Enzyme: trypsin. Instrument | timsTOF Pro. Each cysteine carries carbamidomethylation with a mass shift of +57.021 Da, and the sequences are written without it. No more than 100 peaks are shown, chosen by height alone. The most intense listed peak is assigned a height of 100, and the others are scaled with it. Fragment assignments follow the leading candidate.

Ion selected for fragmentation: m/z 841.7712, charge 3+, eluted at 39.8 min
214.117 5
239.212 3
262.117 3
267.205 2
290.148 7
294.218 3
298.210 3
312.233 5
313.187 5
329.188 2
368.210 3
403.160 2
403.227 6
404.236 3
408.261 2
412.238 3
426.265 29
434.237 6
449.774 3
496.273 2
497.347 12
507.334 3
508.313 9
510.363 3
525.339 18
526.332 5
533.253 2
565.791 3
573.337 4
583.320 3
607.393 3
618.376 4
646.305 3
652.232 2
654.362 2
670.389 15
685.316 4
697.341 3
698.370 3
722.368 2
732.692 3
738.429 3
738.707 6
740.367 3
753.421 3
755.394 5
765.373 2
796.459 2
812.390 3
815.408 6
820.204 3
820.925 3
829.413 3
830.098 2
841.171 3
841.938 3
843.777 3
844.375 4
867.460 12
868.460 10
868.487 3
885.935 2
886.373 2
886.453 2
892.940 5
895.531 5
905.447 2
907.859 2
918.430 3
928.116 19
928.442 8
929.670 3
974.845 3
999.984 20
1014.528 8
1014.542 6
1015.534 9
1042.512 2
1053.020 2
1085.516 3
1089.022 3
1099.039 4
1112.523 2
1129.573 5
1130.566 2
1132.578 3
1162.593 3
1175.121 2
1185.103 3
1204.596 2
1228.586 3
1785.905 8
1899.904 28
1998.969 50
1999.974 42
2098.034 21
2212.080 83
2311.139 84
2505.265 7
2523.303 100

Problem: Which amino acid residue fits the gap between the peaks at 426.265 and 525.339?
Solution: The spacing of 99.074 matches valine (V), whose residue mass is 99.068.

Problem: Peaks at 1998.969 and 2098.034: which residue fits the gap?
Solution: A residue mass of 99.068, that of valine (V), matches the observed gap of 99.065.

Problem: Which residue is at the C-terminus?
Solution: That is arginine (R).

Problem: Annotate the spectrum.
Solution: 290.15 (y2), 403.23 (y3), 573.34 (y5), 670.39 (y6), 753.42 (y7), 867.46 (y8), 434.24 (y8(2+)), 1014.54 (y9), 1129.57 (y10), 892.94 (y15(2+)), 1899.90 (y16), 1998.97 (y17), 999.98 (y17(2+)), 2098.03 (y18), 2212.08 (y19), 2311.14 (y20), 312.23 (b3), 426.27 (b4), 525.34 (b5), 895.53 (b8), 755.39 (b13(2+)), 885.94 (b15(2+)), 1175.12 (b21(2+)), 368.21 (y7-H2O(2+)), 1112.52 (y10-NH3), 294.22 (b3-H2O), 408.26 (b4-H2O), 507.33 (b5-H2O), 508.31 (b5-NH3), 607.39 (b6-NH3), 497.35 (a5), 2523.30 (precursor), 214.12 (internal VN), 262.12 (internal FN), 313.19 (internal VNV), 496.27 (internal PAVID), 868.46 (y8+i), 1999.97 (y17+i)

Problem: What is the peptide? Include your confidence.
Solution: VLVNVVDRPELCDFNT(-h2o)PAVIDR [high, 90%]

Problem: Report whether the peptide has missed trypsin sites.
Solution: None.

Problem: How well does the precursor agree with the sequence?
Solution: The computed m/z is 841.7723; the error is therefore -1.3 ppm.

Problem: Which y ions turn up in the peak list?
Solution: y2, y3, y5, y6, y7, y8, y9, y10, y15, y16, y17, y18, y19 and y20.